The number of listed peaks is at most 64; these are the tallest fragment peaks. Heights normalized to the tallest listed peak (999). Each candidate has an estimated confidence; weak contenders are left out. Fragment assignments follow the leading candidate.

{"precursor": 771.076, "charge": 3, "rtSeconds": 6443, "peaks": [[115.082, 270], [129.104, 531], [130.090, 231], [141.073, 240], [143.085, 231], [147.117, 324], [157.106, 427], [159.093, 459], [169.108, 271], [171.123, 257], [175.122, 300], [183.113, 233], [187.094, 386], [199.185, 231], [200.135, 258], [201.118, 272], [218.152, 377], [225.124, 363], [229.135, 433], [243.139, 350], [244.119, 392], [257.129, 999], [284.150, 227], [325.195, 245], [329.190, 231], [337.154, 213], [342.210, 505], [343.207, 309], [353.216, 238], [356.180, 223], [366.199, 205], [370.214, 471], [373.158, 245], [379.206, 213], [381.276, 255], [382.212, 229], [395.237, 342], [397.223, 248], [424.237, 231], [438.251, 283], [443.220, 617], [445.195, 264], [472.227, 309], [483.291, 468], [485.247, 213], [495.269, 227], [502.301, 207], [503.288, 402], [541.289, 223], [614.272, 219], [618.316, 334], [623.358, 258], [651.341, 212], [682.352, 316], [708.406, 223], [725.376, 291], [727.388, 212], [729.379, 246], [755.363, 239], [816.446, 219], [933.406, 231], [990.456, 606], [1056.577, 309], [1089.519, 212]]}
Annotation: 129.104: y1-18; 143.085: b2; 147.117: y1; 218.152: y2; 229.135: a3; 243.139: y5-18^2+; 257.129: b3; 329.190: y3-18; 370.214: b4; 483.291: b5; 503.288: y5; 618.316: y6; 708.406: b7-17; 933.406: y9; 990.456: y10; 1089.519: y11
Peptide candidates: {"AANIILEVEIGVVGGEEDGVEAK": "high"}
Mods: none; Molecular formula: C100H167N25O37; Calculated monoisotopic mass: 2310.1955 Da; Source protein: Fructose-bisphosphate aldolase (fba, P19537); Position in protein: 153-175; Taxon: Corynebacterium glutamicum; Observed mass: 2310.206 Da; Order not fixed by the main ion series: L6-V12, G15-E17, G19-E21

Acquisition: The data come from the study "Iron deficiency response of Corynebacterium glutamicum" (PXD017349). Organism of origin: Corynebacterium glutamicum ATCC 13032. Sample details: strain: ATCC 13032; genotype: wild type; material: cells; medium: glucose minimal medium; time: late exponential phase; treatment: regular iron; dose: 36 µM iron. Protease used: trypsin. Acquisition instrument: TripleTOF 6600.